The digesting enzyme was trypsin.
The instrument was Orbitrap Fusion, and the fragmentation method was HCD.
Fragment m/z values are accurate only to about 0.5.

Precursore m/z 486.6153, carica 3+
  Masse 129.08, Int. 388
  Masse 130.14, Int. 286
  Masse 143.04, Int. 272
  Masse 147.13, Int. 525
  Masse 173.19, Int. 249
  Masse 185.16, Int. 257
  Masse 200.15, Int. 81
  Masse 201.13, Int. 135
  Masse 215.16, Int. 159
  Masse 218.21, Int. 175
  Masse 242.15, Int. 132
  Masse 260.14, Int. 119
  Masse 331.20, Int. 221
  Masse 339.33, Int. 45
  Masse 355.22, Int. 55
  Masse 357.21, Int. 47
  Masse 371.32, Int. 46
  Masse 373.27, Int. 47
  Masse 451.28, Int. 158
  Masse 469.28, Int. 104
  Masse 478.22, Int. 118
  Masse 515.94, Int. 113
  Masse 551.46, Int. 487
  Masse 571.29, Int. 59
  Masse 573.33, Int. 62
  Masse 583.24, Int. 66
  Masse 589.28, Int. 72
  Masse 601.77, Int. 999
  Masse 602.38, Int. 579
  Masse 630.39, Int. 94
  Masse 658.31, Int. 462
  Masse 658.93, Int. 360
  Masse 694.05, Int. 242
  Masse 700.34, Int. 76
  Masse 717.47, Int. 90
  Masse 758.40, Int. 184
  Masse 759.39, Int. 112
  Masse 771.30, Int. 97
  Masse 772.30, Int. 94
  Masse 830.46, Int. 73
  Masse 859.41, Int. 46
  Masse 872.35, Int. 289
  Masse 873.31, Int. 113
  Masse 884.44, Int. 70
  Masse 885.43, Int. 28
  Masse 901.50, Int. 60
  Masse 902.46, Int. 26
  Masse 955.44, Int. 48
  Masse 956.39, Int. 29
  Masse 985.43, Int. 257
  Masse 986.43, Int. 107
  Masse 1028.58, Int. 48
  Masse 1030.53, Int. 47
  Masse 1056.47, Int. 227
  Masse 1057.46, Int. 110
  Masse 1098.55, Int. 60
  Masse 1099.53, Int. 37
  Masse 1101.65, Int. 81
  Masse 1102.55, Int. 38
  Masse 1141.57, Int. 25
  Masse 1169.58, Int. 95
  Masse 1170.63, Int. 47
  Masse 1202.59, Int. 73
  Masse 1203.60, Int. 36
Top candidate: AAITAEVRLSDLAK (0.99)
Modifications: none
Monoisotopic mass: 1456.8249 Da
Error: -0.6 ppm
Backbone bonds with an ion: 9 of 13
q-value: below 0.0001
Stretches of unproven order: V7-D11
Ions assigned:
* 129.08 = y1-H2O
* 143.04 = b2
* 147.13 = y1
* 200.15 = y2-H2O
* 201.13 = y2-NH3
* 218.21 = y2
* 331.20 = y3
* 339.33 = b4-H2O
* 357.21 = b4
* 451.28 = y8++
* 515.94 = y9++
* 551.46 = y10++
* 601.77 = y11++
* 658.31 = y12++
* 694.05 = y13++
* 901.50 = y8
* 902.46 = y8 iso1
* 1030.53 = y9
* 1101.65 = y10
* 1102.55 = y10 iso1
* 1202.59 = y11
* 1203.60 = y11 iso1